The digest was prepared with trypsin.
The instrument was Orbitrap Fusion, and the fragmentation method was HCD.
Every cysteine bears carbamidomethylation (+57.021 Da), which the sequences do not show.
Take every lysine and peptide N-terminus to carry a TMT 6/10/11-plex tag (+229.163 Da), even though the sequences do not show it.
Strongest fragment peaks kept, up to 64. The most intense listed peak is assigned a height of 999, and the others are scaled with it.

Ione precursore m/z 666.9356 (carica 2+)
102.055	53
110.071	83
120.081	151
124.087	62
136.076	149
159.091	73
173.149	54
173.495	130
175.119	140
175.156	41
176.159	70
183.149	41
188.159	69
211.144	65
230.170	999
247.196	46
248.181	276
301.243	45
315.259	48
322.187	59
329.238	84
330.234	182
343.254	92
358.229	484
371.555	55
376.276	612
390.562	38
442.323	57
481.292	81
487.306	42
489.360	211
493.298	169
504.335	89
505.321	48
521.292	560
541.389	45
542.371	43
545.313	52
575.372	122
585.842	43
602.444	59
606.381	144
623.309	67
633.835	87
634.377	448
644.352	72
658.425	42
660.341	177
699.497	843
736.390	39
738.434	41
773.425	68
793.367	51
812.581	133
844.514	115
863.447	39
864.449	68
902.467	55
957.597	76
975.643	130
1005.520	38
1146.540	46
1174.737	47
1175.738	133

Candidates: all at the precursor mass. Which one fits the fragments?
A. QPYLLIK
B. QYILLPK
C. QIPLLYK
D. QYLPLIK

QYLPLIK, choice D.

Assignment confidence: 99%
Fragment ions: 136.076 Y immonium, 183.149 internal LP-CO, 211.144 internal LP, 230.170 tag ion, 330.234 a1, 358.229 b1, 376.276 y1, 489.360 y2, 493.298 a2, 521.292 b2, 602.444 y3, 606.381 a3, 634.377 b3, 658.425 precursor-NH3 2+, 699.497 y4, 812.581 y5, 844.514 b5, 957.597 b6, 975.643 y6
Likely interfering peptide: SIDDLEDELYAQK [z=3] - 504.335 y2, 545.313 b3, 575.372 y3, 660.341 b4, 738.434 y4, 773.425 b5, 902.467 b6, 1146.540 b8